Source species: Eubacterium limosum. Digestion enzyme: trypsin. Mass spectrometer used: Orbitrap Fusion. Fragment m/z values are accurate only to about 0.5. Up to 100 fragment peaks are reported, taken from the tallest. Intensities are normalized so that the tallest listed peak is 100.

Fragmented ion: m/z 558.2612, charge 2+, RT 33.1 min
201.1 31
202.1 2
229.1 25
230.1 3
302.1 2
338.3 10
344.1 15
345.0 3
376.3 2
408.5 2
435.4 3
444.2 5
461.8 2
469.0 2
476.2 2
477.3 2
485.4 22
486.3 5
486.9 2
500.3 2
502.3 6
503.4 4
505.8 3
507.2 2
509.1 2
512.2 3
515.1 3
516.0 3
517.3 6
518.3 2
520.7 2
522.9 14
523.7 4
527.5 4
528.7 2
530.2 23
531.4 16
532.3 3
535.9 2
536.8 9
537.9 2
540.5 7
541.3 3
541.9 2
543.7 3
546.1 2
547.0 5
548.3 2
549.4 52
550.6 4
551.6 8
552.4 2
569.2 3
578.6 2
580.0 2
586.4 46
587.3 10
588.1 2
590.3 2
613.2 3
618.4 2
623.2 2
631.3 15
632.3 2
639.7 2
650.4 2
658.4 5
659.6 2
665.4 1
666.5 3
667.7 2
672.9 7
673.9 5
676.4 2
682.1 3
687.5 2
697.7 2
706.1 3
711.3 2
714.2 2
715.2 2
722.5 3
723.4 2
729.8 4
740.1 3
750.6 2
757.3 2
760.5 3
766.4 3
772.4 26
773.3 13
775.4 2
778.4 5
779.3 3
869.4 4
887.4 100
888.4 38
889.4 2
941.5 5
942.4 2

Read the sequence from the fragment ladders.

The neutral mass calculated from the precursor m/z 558.2612 and charge 2+ is 1114.508 Da.

y fragments, read from the C-terminus, starting with one water and one proton (19.018):
y2 338.3: +319.3 = a gap that fits R + Y (order open)
y3 485.4: +147.1 = F
y4 586.4: +101.0 = T
y5 772.4: +186.0 = W
y6 887.4: +115.0 = D
From the final y ion to the full peptide (MH+): 228.1 = a gap that fits D + L/I, or E + V, or M + P, or N + N (order open)

b ladder, read from the N-terminal end, beginning with a proton (1.007):
b2 229.1: +228.1 = a gap that fits D + L/I, or E + V, or M + P, or N + N (order open)
b3 344.1: +115.0 = D
b4 530.2: +186.1 = W
b5 631.3: +101.1 = T
b6 778.4: +147.1 = F
b7 941.5: +163.1 = Y
Mass difference, last b ion to MH+ minus H2O: 156.0 = R

From these steps alone: <gap 228.1>DWTFYR.

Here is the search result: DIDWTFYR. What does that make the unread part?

DI accounts for the 228.1 gap (calc. 228.111).
Its calculated mass is 1114.508 Da, and the precursor gives 1114.508.

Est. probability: 0.99
Fragment annotation: a2 at 201.1, b2 at 229.1, y2 at 338.3, b3 at 344.1, y3 at 485.4, y3 isotope at 486.3, b4-H2O at 512.2, b4 at 530.2, precursor-H2O++ at 549.4, y4 at 586.4, y4 isotope at 587.3, b5-H2O at 613.2, b5 at 631.3, b5 isotope at 632.3, y5 at 772.4, y5 isotope at 773.3, b6 at 778.4, b6 isotope at 779.3, y6-H2O at 869.4, y6 at 887.4, y6 isotope at 888.4, b7 at 941.5, b7 isotope at 942.4